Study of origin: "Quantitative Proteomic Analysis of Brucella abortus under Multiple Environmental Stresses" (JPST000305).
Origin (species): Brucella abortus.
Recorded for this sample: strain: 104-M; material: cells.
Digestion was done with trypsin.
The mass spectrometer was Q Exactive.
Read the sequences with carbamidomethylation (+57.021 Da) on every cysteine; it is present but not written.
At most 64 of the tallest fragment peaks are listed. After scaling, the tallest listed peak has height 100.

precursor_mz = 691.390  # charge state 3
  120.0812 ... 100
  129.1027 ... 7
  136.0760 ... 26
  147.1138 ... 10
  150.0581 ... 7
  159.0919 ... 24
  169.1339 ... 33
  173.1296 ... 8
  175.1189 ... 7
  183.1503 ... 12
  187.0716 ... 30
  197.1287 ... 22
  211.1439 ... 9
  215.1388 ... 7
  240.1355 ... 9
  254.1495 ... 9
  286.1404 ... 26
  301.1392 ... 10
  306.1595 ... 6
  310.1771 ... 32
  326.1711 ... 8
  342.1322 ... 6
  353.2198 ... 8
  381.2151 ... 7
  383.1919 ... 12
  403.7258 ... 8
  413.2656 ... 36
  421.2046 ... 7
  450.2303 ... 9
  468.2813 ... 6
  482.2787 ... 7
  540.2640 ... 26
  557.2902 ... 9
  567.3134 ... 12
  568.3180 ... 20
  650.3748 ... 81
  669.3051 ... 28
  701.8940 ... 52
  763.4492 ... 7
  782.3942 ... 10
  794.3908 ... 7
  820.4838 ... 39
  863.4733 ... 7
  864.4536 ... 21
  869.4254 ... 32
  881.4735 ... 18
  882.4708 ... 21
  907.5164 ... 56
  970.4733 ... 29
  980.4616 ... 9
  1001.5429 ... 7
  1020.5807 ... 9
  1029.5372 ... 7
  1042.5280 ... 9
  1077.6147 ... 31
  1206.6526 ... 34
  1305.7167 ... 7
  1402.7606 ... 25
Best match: EGVISALPVEGLSGLPALGHR [almost certain]
Monoisotopic mass: 2071.1426 Da
Backbone bonds with an ion: 14 of 20
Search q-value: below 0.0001
Taxon: Brucella abortus
Order not fixed by the main ion series: E1-G2, I4-A6, P16-A17, L18-H20
What each peak is: 175.1189 (y1), 187.0716 (b2), 286.1404 (b3), 326.1711 (internal PVE), 381.2151 (b4-H2O), 383.1919 (internal PVEG), 482.2787 (y4), 557.2902 (b6), 650.3748 (y6), 701.8940 (y14++), 763.4492 (y7), 820.4838 (y8), 907.5164 (y9), 1020.5807 (y10), 1077.6147 (y11), 1206.6526 (y12), 1305.7167 (y13), 1402.7606 (y14)
Probable second peptide in the scan: IPLENIGSGFATSLETEYK, 3+, precursor 690.35. Ions: 147.1138 (y1), 211.1439 (b2), 310.1771 (y2), 540.2640 (y4), 567.3134 (b5), 669.3051 (y5), 782.3942 (y6), 869.4254 (y7), 881.4735 (b9), 970.4733 (y8)